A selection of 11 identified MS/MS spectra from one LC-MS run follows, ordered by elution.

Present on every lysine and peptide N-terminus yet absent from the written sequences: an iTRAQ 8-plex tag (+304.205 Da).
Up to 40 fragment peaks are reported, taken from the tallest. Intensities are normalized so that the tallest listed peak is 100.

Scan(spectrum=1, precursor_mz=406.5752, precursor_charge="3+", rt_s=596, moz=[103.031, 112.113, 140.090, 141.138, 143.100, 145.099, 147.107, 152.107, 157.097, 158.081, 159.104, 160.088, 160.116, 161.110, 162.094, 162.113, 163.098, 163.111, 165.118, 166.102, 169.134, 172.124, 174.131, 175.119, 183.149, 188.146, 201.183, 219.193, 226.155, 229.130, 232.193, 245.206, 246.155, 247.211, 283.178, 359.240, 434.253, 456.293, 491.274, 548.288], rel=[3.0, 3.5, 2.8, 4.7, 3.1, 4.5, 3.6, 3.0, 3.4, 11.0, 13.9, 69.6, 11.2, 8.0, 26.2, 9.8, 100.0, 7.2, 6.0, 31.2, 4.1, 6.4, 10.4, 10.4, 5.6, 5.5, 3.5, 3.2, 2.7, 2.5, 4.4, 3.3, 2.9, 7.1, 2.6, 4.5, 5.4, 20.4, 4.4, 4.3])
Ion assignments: 175.119 = y(1); 229.130 = y(2)-NH3; 246.155 = y(2); 359.240 = y(3); 434.253 = b(1); 456.293 = y(4); 491.274 = b(2); 548.288 = b(3)
Best candidate: EGGTIPIAR [strong]

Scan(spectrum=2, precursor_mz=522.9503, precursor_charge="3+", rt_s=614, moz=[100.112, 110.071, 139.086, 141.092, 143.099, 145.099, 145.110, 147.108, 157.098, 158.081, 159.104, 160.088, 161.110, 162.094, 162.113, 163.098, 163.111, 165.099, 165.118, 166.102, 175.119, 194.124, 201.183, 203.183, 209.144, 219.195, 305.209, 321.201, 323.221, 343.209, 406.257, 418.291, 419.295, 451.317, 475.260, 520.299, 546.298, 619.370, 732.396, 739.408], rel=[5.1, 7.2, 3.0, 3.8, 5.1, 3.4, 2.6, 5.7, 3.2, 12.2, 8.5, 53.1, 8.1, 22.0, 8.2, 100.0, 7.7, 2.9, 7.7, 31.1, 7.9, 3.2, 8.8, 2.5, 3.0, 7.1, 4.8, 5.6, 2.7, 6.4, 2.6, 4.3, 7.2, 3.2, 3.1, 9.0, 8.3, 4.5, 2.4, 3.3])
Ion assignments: 175.119 = y(1); 305.209 = cleaved tag; 343.209 = y(3)-H2O; 406.257 = b(1); 475.260 = y(4); 520.299 = b(2); 546.298 = y(5); 619.370 = b(3); 732.396 = y(7)
Best candidate: TNVSESVANSVR [strong]

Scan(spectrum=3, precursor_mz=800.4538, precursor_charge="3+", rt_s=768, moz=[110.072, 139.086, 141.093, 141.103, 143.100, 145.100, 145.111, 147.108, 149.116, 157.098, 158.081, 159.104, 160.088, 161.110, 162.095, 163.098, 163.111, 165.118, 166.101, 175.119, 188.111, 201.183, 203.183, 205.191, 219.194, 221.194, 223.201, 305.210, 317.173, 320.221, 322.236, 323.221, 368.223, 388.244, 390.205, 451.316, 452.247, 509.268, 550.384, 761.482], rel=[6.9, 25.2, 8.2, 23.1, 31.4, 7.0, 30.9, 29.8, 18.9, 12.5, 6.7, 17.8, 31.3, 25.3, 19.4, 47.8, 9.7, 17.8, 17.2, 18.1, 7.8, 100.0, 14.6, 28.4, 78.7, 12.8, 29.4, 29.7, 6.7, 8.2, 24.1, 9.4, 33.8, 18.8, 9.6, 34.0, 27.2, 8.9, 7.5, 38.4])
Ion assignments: 305.210 = cleaved tag; 451.316 = y(1); 452.247 = b(1); 509.268 = b(2); 550.384 = y(2); 761.482 = y(4)
Best candidate: M[+15.9949]GPGATAGGGEKPNVK [strong]

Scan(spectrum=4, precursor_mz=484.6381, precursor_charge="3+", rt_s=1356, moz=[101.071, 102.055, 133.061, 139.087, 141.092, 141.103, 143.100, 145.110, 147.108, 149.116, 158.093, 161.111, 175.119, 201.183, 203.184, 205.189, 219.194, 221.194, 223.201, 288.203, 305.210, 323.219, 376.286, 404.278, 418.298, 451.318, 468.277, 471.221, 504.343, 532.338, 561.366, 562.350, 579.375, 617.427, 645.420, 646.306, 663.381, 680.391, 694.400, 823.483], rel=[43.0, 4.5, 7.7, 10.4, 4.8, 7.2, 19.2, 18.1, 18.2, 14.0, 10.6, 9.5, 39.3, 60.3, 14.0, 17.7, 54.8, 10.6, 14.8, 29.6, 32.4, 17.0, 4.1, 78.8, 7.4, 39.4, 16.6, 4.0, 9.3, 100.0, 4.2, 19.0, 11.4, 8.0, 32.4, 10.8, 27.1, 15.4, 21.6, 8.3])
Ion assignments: 101.071 = Q immonium; 305.210 = cleaved tag; 376.286 = a(1); 404.278 = b(1); 451.318 = y(1); 504.343 = a(2); 532.338 = b(2); 561.366 = y(2)-H2O; 562.350 = y(2)-NH3; 579.375 = y(2); 617.427 = a(3); 645.420 = b(3); 694.400 = y(3)
Best candidate: VQILDQK [very strong]

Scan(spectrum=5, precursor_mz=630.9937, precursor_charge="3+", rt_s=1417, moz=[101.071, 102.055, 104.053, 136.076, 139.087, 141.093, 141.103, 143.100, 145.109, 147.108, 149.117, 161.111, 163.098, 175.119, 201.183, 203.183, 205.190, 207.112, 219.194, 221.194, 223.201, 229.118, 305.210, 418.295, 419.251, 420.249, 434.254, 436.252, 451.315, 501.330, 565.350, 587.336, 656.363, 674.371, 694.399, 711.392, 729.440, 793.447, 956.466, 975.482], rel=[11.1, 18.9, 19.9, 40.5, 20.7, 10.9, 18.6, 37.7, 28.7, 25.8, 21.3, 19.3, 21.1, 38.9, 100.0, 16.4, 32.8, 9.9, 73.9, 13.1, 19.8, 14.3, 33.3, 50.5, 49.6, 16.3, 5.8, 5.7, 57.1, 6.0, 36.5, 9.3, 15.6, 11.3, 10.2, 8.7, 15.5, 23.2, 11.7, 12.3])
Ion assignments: 102.055 = E immonium; 104.053 = M immonium; 305.210 = cleaved tag; 418.295 = b(1); 451.315 = y(1); 501.330 = b(2)-CH4SO; 565.350 = y(2); 694.399 = y(3); 729.440 = b(4)-CH4SO; 793.447 = b(4)
Best candidate: LM[+15.9949]LDMDGTENK [strong]

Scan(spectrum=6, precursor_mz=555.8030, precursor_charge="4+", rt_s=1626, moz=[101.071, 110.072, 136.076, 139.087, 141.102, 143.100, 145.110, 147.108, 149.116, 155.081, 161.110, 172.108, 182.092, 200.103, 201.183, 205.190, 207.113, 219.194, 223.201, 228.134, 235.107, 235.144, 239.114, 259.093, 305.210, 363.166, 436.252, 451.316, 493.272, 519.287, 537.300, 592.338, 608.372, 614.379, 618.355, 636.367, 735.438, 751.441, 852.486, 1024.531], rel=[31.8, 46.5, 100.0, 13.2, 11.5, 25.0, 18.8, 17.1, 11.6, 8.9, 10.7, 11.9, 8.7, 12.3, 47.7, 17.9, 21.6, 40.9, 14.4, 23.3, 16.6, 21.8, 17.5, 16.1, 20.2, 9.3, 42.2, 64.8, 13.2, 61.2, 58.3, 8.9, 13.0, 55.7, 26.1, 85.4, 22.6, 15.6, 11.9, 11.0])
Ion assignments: 101.071 = Q immonium; 110.072 = H immonium; 136.076 = Y immonium; 172.108 = internal QA-CO; 200.103 = internal QA; 207.113 = internal AY-CO; 228.134 = internal VQ; 235.107 = internal AY; 239.114 = internal TH; 305.210 = cleaved tag; 363.166 = internal QAY; 436.252 = b(1); 451.316 = y(1); 519.287 = b(2)-H2O; 537.300 = b(2); 608.372 = a(3); 614.379 = y(2); 618.355 = b(3)-H2O; 636.367 = b(3); 735.438 = b(4); 751.441 = y(3); 852.486 = y(4); 1024.531 = y(6)
Best candidate: MTVVQAYVGDTHYK [very strong]

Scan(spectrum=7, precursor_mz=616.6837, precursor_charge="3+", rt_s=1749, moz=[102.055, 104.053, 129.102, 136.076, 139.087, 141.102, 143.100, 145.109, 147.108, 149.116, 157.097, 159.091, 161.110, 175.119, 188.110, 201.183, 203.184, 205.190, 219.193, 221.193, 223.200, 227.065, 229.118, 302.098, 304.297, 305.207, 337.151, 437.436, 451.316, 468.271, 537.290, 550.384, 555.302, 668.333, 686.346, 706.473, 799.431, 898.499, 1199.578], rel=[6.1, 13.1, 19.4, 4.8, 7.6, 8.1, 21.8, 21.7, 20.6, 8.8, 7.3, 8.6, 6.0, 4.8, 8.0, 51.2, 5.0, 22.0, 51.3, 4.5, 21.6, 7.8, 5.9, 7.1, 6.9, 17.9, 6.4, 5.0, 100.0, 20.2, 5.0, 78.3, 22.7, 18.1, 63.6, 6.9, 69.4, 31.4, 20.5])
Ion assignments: 102.055 = E immonium; 104.053 = M immonium; 129.102 = internal GV-CO; 136.076 = Y immonium; 157.097 = internal GV; 229.118 = internal VE; 302.098 = internal EDG; 451.316 = y(1); 468.271 = b(1); 537.290 = b(2)-H2O; 550.384 = y(2); 555.302 = b(2); 668.333 = b(3)-H2O; 686.346 = b(3); 706.473 = y(4); 799.431 = b(4); 898.499 = b(5); 1199.578 = b(8)
Best candidate: YSMLVEDGVVK [very strong]

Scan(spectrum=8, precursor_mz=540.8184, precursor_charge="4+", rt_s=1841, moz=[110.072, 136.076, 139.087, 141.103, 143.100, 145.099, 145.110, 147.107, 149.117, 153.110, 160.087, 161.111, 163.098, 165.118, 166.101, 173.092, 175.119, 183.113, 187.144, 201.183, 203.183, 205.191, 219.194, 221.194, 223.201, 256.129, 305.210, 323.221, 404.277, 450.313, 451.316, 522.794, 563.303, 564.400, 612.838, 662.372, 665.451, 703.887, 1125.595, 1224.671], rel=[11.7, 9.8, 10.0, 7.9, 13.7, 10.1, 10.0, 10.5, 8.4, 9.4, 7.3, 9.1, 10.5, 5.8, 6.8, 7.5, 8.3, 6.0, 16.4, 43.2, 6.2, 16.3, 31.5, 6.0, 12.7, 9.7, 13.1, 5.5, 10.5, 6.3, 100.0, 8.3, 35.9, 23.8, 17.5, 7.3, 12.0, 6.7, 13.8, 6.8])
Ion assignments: 305.210 = cleaved tag; 451.316 = y(1); 563.303 = b(7) 2+; 564.400 = y(2); 612.838 = b(8) 2+; 662.372 = b(9) 2+; 665.451 = y(3); 703.887 = b(10)-H2O 2+; 1125.595 = b(7); 1224.671 = b(8)
Best candidate: FRGPFTDVVTATLK [strong]

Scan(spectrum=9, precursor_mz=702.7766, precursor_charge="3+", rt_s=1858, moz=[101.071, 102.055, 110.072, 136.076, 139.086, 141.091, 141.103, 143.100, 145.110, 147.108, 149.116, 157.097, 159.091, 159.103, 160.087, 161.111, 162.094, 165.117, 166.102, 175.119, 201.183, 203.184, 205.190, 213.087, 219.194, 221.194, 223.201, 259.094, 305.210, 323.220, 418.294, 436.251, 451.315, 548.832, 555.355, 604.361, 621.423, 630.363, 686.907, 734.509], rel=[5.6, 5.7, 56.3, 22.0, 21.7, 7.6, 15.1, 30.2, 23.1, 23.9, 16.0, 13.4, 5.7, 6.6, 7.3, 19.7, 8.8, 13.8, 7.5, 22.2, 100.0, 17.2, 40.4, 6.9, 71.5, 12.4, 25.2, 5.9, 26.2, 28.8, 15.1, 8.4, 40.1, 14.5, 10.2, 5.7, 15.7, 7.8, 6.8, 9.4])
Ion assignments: 136.076 = Y immonium; 305.210 = cleaved tag; 436.251 = b(1); 451.315 = y(1); 548.832 = b(4) 2+; 621.423 = y(3); 630.363 = b(5) 2+; 686.907 = b(6) 2+; 734.509 = y(4)
Best candidate: MKLDYILGLK [very strong]

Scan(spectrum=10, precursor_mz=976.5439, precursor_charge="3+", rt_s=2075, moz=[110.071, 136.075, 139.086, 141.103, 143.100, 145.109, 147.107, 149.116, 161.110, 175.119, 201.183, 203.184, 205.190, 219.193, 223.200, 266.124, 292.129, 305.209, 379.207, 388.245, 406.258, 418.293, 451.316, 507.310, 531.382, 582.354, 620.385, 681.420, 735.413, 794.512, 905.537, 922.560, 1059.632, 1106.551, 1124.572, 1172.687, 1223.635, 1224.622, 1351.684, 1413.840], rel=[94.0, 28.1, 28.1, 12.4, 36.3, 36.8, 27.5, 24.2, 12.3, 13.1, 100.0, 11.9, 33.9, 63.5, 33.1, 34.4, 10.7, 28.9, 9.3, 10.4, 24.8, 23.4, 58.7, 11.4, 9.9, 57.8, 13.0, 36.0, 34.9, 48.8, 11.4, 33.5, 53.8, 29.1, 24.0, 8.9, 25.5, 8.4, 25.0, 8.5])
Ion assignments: 110.071 = H immonium; 136.075 = Y immonium; 266.124 = internal HQ; 292.129 = internal QY; 305.209 = cleaved tag; 379.207 = internal IHQ; 406.258 = b(1); 451.316 = y(1); 507.310 = b(2); 582.354 = y(2); 620.385 = b(3); 681.420 = y(3); 735.413 = b(4); 794.512 = y(4); 905.537 = y(5)-NH3; 922.560 = y(5); 1059.632 = y(6); 1106.551 = b(8)-H2O; 1124.572 = b(8); 1172.687 = y(7); 1223.635 = b(9); 1351.684 = b(10); 1413.840 = y(10)
Best candidate: TTLDNSSTVQYAGLIHQLVMK [very strong]

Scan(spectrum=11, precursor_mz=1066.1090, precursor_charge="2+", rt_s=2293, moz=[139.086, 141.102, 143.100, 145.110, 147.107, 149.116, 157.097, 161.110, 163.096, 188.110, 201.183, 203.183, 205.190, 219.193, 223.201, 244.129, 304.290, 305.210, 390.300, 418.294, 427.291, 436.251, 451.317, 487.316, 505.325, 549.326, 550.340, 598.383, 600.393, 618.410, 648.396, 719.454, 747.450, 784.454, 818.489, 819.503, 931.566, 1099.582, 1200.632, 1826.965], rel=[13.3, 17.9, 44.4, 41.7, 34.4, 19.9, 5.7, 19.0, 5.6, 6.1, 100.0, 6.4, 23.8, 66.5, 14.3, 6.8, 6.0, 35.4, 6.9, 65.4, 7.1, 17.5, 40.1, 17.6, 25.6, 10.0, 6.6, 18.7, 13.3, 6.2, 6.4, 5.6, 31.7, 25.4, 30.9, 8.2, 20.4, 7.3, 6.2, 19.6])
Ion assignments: 305.210 = cleaved tag; 390.300 = a(1); 418.294 = b(1); 451.317 = y(1); 487.316 = b(2)-H2O; 505.325 = b(2); 598.383 = y(2); 600.393 = b(3)-H2O; 618.410 = b(3); 719.454 = a(4); 747.450 = b(4); 784.454 = y(4); 818.489 = b(5); 931.566 = b(6); 1099.582 = y(7); 1200.632 = y(8)
Best candidate: LSIEALTSLDGEFK [very strong]

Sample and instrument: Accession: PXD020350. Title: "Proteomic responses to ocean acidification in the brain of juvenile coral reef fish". The sample under study is from Acanthochromis polyacanthus. Experimental condition: material: whole brain; time: juvenile, 5 weeks old; extract: protein, tryptic peptides, SCX fractionated; mixed channels: control and elevated CO2 (short-term, long-term, inter-generational) for sensitive and tolerant parental phenotypes. For digestion, trypsin was used. Data acquired on Q Exactive HF.